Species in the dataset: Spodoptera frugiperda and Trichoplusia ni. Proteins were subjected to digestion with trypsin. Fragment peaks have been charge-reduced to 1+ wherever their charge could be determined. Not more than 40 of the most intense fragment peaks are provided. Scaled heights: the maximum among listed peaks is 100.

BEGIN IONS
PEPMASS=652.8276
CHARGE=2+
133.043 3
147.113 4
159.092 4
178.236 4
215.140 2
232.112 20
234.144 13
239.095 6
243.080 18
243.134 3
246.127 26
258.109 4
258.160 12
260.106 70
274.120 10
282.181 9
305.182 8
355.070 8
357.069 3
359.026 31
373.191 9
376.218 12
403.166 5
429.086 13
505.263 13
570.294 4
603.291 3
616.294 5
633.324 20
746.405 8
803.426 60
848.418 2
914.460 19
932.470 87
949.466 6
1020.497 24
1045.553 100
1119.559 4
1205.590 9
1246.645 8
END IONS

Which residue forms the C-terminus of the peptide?
Lysine (K).

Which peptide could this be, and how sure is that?
VC[+57.0215]IEGLQEAASK
P(correct): 99%

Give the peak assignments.
* 133.04 = C(cam) immonium
* 147.11 = y1
* 215.14 = int. IE-CO
* 232.11 = a2
* 234.14 = y2
* 243.13 = int. IE
* 246.13 = int. C[+57.0215]I-CO
* 258.11 = int. QE
* 260.11 = b2
* 274.12 = int. C[+57.0215]I
* 305.18 = y3
* 373.19 = b3
* 376.22 = y4
* 403.17 = int. C[+57.0215]IE
* 505.26 = y5
* 603.29 = y11^2
* 616.29 = y6-NH3
* 633.32 = y6
* 746.41 = y7
* 803.43 = y8
* 914.46 = y9-H2O
* 932.47 = y9
* 1045.55 = y10
* 1205.59 = y11